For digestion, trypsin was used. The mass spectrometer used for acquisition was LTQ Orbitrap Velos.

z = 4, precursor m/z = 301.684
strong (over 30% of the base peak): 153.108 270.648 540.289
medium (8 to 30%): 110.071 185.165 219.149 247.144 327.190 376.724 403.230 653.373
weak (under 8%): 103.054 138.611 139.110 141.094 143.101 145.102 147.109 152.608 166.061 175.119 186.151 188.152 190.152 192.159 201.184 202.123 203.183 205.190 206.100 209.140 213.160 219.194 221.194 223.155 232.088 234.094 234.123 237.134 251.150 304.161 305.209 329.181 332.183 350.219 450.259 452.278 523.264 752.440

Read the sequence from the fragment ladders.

Precursor (4+) at m/z 301.684: neutral mass 1202.707 Da.

y ions: C-terminus first, starting mass water plus a proton (19.018):
y1 175.119: +156.101 = R
y2 304.161: +129.042 = E
y3 403.230: +99.069 = V
y4 540.289: +137.059 = H
y5 653.373: +113.084 = L/I
y6 752.440: +99.067 = V
From the end of the y ladder to the whole peptide (MH+): 451.27 = F with the terminal +304.21

[+304.2054]-FVIHVER, calculated mass 1202.708 Da, is the peptide that was matched. The ladders do not distinguish L from I.

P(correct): 99%
Peak annotations: 110.07 [H immonium] | 175.12 [y1] | 185.17 [internal VI-CO] | 209.14 [internal HV-CO] | 213.16 [internal VI] | 223.16 [internal IH-CO] | 237.13 [internal HV] | 251.15 [internal IH] | 270.65 [y4(2+)] | 304.16 [y2] | 327.19 [y5(2+)] | 350.22 [internal VIH] | 376.72 [y6(2+)] | 403.23 [y3] | 452.28 [b1] | 523.26 [y4-NH3] | 540.29 [y4] | 653.37 [y5] | 752.44 [y6]